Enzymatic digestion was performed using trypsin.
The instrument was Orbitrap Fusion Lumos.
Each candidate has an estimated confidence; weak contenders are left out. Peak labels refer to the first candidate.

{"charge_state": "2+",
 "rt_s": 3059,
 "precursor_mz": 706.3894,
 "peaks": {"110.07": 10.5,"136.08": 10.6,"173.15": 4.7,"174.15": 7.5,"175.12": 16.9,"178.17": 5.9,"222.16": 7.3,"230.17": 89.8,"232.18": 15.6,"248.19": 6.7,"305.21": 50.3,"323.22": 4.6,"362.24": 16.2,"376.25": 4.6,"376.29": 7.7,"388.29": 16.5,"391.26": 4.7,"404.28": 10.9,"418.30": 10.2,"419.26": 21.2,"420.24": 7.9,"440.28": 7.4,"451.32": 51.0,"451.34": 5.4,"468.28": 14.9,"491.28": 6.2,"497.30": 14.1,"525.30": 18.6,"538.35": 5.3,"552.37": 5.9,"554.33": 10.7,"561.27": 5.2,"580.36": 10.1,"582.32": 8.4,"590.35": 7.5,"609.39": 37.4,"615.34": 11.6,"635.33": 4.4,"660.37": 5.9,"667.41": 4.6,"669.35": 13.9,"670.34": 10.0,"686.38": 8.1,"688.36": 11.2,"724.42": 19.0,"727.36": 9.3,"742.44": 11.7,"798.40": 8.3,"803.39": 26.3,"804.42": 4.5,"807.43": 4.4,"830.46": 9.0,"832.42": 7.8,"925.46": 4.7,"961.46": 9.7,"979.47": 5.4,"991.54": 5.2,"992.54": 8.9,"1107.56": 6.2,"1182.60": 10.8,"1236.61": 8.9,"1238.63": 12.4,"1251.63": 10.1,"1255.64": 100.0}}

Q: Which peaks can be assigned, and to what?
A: y1 (451.32), y4 (742.44), b1 (468.28), b3 (670.34), b4 (727.36), b5 (798.40), b6 (961.46), y3-H2O (667.41), a1 (440.28), immonium Y (136.08), tag ion (305.21)

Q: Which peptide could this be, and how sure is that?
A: (tmtpro)-YSDGAYK(tmtpro)
How sure: 0.95

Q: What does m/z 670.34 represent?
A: You are looking at b3 at m/z 670.34, which corresponds to the first 3 residues (YSD), charge 1+.